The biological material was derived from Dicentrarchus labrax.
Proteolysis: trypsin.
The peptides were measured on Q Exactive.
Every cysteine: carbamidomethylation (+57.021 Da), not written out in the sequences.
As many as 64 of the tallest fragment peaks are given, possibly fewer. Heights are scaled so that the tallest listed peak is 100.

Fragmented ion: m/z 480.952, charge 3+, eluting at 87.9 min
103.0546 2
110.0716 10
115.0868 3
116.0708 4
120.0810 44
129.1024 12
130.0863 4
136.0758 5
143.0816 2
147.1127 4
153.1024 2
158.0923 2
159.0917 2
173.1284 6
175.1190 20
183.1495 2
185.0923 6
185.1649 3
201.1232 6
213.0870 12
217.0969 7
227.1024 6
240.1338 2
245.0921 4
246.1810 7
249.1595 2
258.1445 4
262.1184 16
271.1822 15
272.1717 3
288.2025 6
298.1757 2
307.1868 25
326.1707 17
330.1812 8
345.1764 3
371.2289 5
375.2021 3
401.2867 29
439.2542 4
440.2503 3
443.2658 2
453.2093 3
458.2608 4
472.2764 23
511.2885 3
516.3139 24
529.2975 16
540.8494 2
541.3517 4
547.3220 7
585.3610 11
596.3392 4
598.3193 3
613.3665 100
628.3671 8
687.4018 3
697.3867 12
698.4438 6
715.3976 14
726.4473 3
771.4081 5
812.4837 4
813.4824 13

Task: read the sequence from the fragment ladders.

Neutral precursor mass: 1439.834 Da, from m/z 480.952 at charge 3+.

Starting from water plus a proton (19.018), the y series reads from the C-terminus:
y1 175.1190: +156.1012 = R
y2 288.2025: +113.0835 = L/I
y3 401.2867: +113.0842 = L/I
y4 516.3139: +115.0272 = D
y5 613.3665: +97.0526 = P
y6 726.4473: +113.0808 = L/I
y7 813.4824: +87.0351 = S
MH+ - last y ion: 627.36 = a gap, not read here

b ions in order from the N-terminus, measured from a proton (1.007):
b2 258.1445: +257.1372 = a gap, perhaps E + K, or R + T
b3 371.2289: +113.0844 = L/I
b4 458.2608: +87.0319 = S
b5 529.2975: +71.0367 = A
b6 628.3671: +99.0696 = V
b7 715.3976: +87.0305 = S

These singly charged ions give only part of the sequence: [257.1372 Da]LSAVSLPDLLR. Leu and Ile weigh the same, so both are written L.

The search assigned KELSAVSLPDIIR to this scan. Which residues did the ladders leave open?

- KE: calculated 257.138, observed 257.1372
The peptide's calculated mass is 1439.835 Da.

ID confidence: secure
Peak identities: 158.0923 (y1-NH3) | 173.1284 (LS-CO internal) | 175.1190 (y1) | 185.0923 (PD-CO internal) | 201.1232 (LS internal) | 213.0870 (PD internal) | 240.1338 (b2-H2O) | 258.1445 (b2) | 288.2025 (y2) | 298.1757 (SLP internal) | 307.1868 (y5²⁺) | 326.1707 (LPD internal) | 345.1764 (SAVS internal) | 371.2289 (b3) | 401.2867 (y3) | 439.2542 (LPDI internal) | 440.2503 (b4-H2O) | 458.2608 (b4) | 511.2885 (b5-H2O) | 516.3139 (y4) | 529.2975 (b5) | 596.3392 (y5-NH3) | 613.3665 (y5) | 628.3671 (b6) | 687.4018 (a7) | 697.3867 (b7-H2O) | 715.3976 (b7) | 726.4473 (y6) | 813.4824 (y7)